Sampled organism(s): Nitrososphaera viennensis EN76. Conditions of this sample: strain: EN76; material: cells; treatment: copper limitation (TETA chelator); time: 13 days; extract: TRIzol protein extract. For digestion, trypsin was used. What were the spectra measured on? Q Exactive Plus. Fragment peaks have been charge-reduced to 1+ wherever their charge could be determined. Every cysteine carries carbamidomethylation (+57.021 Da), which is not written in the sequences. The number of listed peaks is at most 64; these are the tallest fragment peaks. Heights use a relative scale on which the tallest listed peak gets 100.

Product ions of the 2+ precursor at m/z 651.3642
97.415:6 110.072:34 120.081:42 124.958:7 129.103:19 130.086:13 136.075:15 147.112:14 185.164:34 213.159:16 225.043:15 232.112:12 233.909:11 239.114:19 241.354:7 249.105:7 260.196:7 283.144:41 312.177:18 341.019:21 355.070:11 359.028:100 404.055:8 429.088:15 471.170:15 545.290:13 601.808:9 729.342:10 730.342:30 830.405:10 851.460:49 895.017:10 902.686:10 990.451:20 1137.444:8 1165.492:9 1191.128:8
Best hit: IVTHGFSATQLK 0.90
PTMs: none; Formula: C59H96N16O17; Precursor error: -0.1 ppm; Matched intensity: 35%; Backbone bonds with an ion: 4 of 11; Organism: Nitrososphaera viennensis
Peaks accounted for:
147.112,y1
260.196,y2
851.460,y8
545.290,y10 2+
213.159,b2
129.103,y1-H2O
130.086,y1-NH3
185.164,a2
110.072,imm. H
120.081,imm. F